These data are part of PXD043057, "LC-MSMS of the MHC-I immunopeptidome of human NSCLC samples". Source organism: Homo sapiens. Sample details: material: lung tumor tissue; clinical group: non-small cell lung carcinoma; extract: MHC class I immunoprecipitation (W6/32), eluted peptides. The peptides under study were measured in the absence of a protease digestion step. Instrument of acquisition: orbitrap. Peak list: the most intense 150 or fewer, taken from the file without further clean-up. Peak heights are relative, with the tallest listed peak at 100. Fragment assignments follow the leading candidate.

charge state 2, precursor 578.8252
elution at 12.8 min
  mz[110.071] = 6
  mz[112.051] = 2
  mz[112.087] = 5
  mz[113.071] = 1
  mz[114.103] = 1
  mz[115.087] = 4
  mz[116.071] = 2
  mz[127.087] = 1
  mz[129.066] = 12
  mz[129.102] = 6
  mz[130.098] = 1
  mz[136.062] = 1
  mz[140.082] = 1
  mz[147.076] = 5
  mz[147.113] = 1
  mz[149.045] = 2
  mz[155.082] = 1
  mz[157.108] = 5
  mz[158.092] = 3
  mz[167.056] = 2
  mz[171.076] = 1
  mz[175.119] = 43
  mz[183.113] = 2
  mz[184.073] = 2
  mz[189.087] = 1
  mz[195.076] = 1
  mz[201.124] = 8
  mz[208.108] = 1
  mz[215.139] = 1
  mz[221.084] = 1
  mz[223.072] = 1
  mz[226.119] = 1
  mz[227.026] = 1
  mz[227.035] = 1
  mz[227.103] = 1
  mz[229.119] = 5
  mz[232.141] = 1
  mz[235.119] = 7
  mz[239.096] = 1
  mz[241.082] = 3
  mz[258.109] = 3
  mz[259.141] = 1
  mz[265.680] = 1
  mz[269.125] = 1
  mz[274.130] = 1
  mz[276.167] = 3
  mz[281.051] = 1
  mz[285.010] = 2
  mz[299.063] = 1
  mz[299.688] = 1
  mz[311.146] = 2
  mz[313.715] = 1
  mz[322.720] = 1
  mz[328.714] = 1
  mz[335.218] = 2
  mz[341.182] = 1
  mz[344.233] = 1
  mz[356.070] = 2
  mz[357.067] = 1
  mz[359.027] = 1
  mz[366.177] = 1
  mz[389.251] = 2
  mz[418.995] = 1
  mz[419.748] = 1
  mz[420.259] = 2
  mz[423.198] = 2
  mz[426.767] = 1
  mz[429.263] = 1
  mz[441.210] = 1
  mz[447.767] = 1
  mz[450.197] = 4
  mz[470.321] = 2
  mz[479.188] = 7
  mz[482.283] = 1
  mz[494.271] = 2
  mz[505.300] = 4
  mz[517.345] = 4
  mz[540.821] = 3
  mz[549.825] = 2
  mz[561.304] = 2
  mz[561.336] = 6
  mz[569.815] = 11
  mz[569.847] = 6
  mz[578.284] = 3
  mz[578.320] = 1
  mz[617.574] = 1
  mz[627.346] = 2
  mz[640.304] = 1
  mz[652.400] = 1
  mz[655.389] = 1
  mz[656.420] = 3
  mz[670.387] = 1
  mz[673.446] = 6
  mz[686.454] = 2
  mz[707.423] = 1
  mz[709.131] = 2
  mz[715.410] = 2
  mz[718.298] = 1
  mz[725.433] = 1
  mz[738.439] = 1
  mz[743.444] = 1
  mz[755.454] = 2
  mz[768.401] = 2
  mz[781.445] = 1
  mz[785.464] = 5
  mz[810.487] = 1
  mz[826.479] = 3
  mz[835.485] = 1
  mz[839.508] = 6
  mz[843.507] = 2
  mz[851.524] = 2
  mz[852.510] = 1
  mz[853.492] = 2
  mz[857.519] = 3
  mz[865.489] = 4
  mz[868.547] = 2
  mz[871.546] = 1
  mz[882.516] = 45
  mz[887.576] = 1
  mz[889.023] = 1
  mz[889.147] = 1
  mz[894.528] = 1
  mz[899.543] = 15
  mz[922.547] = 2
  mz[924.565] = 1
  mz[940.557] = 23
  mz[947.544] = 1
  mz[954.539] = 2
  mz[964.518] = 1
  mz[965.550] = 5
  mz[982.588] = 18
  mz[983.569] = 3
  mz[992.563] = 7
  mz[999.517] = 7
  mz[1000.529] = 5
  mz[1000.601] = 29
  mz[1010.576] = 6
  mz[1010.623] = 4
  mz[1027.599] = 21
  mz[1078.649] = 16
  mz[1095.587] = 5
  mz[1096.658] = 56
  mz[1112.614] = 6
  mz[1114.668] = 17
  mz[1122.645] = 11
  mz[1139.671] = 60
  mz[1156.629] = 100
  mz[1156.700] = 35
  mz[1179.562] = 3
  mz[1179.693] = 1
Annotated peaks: 175.119 (y1), 276.167 (y2), 389.251 (y3), 517.345 (y4), 673.446 (y5), 899.543 (y7), 1027.599 (y8), 258.109 (b2), 640.304 (b5), 768.401 (b6), 157.108 (y1-H2O), 158.092 (y1-NH3), 259.141 (y2-NH3), 656.420 (y5-NH3), 328.714 (y5-NH3++), 785.464 (y6-NH3), 882.516 (y7-NH3), 1010.576 (y8-NH3), 505.300 (y8-H2O++), 241.082 (b2-NH3), 964.518 (b8-H2O), 569.815 (precursor-H2O++), 725.433 (internal-PERKIT), 112.087 (imm(R-NH3))
Proposed peptide: EQPERKITR (0.99)
Modifications: none | Formula: C48H85N17O16 | Bond coverage: 7 of 8 | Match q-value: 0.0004